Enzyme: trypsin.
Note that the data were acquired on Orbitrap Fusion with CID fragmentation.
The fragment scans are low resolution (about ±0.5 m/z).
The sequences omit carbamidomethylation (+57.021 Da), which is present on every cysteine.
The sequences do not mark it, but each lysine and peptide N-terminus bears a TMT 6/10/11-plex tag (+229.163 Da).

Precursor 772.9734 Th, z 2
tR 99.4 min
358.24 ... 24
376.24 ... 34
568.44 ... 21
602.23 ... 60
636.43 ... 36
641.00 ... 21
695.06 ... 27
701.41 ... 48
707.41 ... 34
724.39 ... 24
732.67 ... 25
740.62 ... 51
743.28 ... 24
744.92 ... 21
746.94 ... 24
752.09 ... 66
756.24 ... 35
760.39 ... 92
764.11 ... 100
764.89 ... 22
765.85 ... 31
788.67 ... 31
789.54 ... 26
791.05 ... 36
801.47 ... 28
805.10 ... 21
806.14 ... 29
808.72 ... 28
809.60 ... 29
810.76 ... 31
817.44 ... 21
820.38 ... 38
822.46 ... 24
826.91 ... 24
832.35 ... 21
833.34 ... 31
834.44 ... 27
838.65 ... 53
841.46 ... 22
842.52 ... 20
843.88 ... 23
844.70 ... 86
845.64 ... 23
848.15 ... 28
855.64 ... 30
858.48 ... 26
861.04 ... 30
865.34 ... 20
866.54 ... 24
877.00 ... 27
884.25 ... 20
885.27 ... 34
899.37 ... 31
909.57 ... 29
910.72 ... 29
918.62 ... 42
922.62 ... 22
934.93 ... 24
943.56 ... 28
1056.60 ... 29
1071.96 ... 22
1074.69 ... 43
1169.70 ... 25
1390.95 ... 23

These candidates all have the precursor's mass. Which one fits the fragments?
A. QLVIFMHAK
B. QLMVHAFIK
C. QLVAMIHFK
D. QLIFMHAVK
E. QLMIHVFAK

Candidate B: QLMVHAFIK.

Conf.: near certain, 99%
Fragment assignments:
- 376.24: y1
- 636.43: y3
- 707.41: y4
- 844.70: y5
- 943.56: y6
- 1074.69: y7
- 358.24: b1
- 602.23: b3
- 701.41: b4
- 838.65: b5
- 909.57: b6
- 1056.60: b7
- 1169.70: b8
- 820.38: b5-H2O
- 764.11: precursor-H2O++
- 845.64: y5 isotope